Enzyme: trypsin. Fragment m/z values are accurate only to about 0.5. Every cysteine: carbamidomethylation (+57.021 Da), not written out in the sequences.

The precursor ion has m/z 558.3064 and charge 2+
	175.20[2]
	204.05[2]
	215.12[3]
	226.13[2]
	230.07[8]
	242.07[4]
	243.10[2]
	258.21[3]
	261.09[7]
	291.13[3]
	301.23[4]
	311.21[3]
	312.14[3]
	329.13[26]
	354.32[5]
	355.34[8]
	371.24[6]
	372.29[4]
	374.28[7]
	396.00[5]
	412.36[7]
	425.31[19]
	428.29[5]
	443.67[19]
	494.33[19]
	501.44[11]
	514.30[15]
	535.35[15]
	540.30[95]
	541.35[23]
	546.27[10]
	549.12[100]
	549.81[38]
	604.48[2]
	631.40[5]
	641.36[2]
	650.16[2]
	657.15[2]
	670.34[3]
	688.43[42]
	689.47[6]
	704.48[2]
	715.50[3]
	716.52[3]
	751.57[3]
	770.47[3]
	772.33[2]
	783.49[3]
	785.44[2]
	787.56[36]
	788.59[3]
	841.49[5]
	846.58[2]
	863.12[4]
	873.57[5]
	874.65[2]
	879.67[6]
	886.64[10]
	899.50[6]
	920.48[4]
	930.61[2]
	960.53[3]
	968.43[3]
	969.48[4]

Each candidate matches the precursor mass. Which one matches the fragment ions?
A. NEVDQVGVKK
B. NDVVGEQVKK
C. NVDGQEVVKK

B, namely NDVVGEQVKK. Matched b and y ions per candidate: 4 for A, 12 for B and 8 for C.

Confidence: very strong, 99%
Fragment matches:
b2	230.07
y2-NH3	258.21
a3	301.23
b3-H2O	311.21
b3	329.13
y3	374.28
b4	428.29
y8++	443.67
y9++	501.44
precursor-H2O++	549.12
y5	631.40
y6-H2O	670.34
y6	688.43
y6 M+1	689.47
y7-NH3	770.47
y7	787.56
y7 M+1	788.59
b8	841.49
y8	886.64
b9	969.48